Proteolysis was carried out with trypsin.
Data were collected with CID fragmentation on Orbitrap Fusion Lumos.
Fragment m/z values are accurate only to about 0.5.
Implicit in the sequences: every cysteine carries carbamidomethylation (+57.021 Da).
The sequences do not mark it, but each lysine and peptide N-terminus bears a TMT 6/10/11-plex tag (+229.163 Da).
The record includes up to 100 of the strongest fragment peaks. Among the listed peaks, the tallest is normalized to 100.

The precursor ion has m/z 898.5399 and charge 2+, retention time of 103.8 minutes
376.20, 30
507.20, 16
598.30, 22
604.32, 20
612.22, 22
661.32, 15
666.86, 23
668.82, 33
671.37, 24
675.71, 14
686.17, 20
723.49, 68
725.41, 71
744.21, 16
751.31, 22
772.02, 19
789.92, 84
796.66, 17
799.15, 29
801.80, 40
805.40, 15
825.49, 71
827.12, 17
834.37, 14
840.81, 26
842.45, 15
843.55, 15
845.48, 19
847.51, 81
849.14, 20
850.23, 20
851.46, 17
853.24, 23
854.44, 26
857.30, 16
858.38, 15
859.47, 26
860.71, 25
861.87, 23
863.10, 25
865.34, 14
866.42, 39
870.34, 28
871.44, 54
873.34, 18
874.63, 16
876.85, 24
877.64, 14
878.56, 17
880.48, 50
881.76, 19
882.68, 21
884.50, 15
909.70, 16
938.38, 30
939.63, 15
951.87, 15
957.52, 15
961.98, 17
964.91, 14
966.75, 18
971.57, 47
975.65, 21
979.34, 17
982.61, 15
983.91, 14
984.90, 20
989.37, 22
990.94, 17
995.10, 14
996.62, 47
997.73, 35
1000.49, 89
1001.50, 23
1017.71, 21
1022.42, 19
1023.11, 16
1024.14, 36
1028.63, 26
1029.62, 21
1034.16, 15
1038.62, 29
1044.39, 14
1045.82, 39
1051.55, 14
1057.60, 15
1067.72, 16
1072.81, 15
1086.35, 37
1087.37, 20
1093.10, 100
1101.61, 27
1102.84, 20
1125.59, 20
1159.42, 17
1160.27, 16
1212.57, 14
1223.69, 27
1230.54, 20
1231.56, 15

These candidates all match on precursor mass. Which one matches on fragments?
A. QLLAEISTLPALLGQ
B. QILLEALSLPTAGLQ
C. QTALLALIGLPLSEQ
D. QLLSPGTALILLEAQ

Answer: D

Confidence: confident, 99%
Fragment assignments:
825.49,b6
971.57,y9
870.34,y8
1223.69,b10
1028.63,y10
671.37,b4
751.31,b5-NH3
1029.62,y10 13C
1125.59,y11
1212.57,y12